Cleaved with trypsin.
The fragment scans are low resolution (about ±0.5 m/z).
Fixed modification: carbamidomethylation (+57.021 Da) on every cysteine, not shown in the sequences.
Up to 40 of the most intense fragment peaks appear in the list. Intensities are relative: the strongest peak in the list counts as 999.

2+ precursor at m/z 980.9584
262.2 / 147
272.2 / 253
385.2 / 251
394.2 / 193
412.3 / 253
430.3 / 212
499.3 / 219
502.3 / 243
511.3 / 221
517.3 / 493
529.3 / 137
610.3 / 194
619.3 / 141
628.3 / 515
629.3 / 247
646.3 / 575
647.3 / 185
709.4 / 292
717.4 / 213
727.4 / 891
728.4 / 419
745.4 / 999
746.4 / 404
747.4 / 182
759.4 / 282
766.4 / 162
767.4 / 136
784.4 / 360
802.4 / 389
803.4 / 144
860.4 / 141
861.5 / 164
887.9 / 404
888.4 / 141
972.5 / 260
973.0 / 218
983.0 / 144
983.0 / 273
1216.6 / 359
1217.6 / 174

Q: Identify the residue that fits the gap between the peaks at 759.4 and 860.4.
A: The two peaks differ by 101.0; this matches threonine (T), residue mass 101.0.

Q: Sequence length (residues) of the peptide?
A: 19 residues in total.

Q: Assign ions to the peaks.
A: {"y2+": 272.2, "b5-H2O+": 412.3, "b5+": 430.3, "b6-H2O+": 499.3, "y4+": 502.3, "b6+": 517.3, "b7-H2O+": 628.3, "b7-H2O+ iso1": 629.3, "b7+": 646.3, "b7+ iso1": 647.3, "a8+": 717.4, "b8-H2O+": 727.4, "b8-H2O+ iso1": 728.4, "b8+": 745.4, "b8+ iso1": 746.4, "y6+": 759.4, "y14++": 766.4, "b9-H2O+": 784.4, "b9+": 802.4, "b9+ iso1": 803.4, "y7+": 860.4, "y17++": 887.9, "y11+": 1216.6, "y11+ iso1": 1217.6}

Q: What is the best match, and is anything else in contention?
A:
* SVGSVSEVGPDSTQEETPR [almost certain, 99%]

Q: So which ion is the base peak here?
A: That's b8+ at m/z 745.4, in other words the first 8 residues (SVGSVSEV), charge 1+.

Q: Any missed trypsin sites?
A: It has none.

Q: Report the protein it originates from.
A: SAGA complex/transcription factor TFIID complex subunit TAF9 (TAF9, Q05027), residues 13 to 31.